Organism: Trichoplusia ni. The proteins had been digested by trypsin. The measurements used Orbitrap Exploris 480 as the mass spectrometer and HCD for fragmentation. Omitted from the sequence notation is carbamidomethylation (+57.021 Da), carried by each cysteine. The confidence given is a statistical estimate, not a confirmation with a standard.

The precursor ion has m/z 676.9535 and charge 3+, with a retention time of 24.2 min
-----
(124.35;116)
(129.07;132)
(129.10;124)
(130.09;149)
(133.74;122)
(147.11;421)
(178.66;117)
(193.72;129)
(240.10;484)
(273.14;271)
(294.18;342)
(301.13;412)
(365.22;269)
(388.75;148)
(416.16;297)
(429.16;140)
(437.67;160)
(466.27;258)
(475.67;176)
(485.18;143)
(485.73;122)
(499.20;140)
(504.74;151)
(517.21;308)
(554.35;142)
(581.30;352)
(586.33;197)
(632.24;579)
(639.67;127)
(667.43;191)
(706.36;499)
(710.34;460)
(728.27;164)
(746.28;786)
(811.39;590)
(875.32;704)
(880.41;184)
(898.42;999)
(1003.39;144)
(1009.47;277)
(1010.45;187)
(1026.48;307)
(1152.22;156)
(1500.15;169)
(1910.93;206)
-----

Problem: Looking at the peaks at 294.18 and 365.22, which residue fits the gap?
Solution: The spacing of 71.04 matches alanine (A), whose residue mass is 71.04.

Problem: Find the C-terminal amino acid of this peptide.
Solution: K (lysine).

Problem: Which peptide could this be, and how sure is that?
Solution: HYDTDNEQQSTEDTAFK
Confidence: 99%

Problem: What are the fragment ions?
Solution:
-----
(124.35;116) unassigned
(129.07;132) unassigned
(129.10;124) y1-H2O
(130.09;149) y1-NH3
(133.74;122) unassigned
(147.11;421) y1
(178.66;117) unassigned
(193.72;129) unassigned
(240.10;484) unassigned
(273.14;271) a2
(294.18;342) y2
(301.13;412) b2
(365.22;269) y3
(388.75;148) unassigned
(416.16;297) b3
(429.16;140) b7-H2O²⁺
(437.67;160) unassigned
(466.27;258) y4
(475.67;176) unassigned
(485.18;143) unassigned
(485.73;122) unassigned
(499.20;140) b4-H2O
(504.74;151) y9-H2O²⁺
(517.21;308) b4
(554.35;142) unassigned
(581.30;352) y5
(586.33;197) unassigned
(632.24;579) b5
(639.67;127) unassigned
(667.43;191) unassigned
(706.36;499) unassigned
(710.34;460) y6
(728.27;164) b6-H2O
(746.28;786) b6
(811.39;590) y7
(875.32;704) b7
(880.41;184) y8-H2O
(898.42;999) y8
(1003.39;144) b8
(1009.47;277) unassigned
(1010.45;187) unassigned
(1026.48;307) y9
(1152.22;156) unassigned
(1500.15;169) unassigned
(1910.93;206) unassigned
-----

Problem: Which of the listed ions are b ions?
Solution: b2, b3, b4, b5, b6, b7 and b8.